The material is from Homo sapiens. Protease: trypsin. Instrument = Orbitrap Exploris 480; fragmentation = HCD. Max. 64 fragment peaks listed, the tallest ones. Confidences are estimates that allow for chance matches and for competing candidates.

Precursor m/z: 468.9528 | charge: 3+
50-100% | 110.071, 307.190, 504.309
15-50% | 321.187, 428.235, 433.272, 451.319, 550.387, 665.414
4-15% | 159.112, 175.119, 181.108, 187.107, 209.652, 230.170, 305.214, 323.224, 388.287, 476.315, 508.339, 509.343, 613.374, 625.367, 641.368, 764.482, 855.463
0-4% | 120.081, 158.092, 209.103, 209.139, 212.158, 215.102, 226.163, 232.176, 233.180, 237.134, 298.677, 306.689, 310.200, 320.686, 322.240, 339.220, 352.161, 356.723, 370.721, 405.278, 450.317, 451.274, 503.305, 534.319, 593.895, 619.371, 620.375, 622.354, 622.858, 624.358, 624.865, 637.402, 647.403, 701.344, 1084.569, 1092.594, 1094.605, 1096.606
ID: (tmtpro)-QAHVDVK(tmtpro) [secure]
Modified residues: a TMTpro tag on the N-terminus and a TMTpro tag on K7
Monoisotopic mass: 1403.8382 Da
Precursor mass error: -1.2 ppm
Backbone bonds with an ion: 6 of 6
Observed mass: 1403.837 Da
Annotated peaks: y1 +K(tmtpro) = 451.319, y1^2 = 226.163, y2 +V = 550.387, y3 +D = 665.414, y4 +V = 764.482, y5^2 +H = 451.274, b1 +(tmtpro)-Q = 433.272, b2 +A = 504.309, b3 +H = 641.368, b3^2 = 321.187, b4^2 +V = 370.721, b5 +D = 855.463, b5^2 = 428.235, y3-H2O = 647.403, a1 = 405.278, a2 = 476.315, a3 = 613.374, internal AH-CO = 181.108, internal VD-CO = 187.107, internal AH = 209.103, internal HV-CO = 209.139, internal VD = 215.102, internal HV = 237.134, internal HVD = 352.161, immonium H = 110.071, cleaved tag = 305.214